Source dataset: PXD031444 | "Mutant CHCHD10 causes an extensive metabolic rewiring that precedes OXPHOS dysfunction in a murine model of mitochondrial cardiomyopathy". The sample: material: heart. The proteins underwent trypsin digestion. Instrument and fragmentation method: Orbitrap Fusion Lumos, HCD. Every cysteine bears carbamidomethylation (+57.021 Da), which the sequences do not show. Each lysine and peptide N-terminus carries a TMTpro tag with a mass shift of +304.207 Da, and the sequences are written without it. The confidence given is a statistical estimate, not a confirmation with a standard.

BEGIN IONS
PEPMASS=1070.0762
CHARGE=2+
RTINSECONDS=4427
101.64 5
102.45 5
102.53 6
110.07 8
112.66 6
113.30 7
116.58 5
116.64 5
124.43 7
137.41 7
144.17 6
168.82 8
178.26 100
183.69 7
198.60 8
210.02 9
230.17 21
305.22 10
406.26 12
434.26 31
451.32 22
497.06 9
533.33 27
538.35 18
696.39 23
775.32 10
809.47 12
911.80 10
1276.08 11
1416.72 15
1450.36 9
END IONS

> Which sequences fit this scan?
EVYLSGSFNNWSK
Conf.: 0.99

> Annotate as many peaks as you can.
{"305.22": "whole tag", "406.26": "a1+", "434.26": "b1+", "451.32": "y1+", "533.33": "b2+", "538.35": "y2+", "696.39": "b3+", "809.47": "b4+"}